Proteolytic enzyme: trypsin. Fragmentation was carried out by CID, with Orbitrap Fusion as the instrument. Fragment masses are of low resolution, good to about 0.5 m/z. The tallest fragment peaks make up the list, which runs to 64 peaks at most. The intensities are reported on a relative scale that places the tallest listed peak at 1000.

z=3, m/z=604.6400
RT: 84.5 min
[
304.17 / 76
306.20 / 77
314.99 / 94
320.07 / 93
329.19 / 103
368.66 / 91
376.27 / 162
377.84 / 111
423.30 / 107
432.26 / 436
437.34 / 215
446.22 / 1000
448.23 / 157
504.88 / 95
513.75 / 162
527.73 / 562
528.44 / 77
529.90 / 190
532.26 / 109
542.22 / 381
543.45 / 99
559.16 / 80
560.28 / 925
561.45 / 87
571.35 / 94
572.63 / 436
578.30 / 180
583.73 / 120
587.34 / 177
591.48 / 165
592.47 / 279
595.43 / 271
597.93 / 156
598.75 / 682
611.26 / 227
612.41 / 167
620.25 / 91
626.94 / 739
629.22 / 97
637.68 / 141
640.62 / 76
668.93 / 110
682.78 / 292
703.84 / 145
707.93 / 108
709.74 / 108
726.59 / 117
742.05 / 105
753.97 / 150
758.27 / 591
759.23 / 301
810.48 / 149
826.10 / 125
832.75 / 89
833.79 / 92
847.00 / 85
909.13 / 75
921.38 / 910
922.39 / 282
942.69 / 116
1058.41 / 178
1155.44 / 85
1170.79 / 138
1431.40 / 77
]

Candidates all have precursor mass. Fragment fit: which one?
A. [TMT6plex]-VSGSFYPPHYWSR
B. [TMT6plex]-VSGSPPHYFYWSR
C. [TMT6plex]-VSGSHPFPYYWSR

Answer: B

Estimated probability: 0.99
Fragment ions: 306.20 is y(4)++; 329.19 is b(1); 368.66 is b(6)-H2O++; 377.84 is b(6)++; 437.34 is b(7)-H2O++; 446.22 is b(7)++; 448.23 is y(3); 527.73 is b(8)++; 529.90 is y(7)++; 532.26 is a(4); 542.22 is b(4)-H2O; 560.28 is b(4); 561.45 is b(4) iso1; 578.30 is y(8)++; 592.47 is b(9)-H2O++; 598.75 is prec-H2O+++; 611.26 is y(4); 626.94 is y(9)++; 682.78 is b(10)++; 758.27 is y(5); 759.23 is y(5) iso1; 810.48 is b(12)-H2O++; 921.38 is y(6); 922.39 is y(6) iso1; 1058.41 is y(7); 1155.44 is y(8)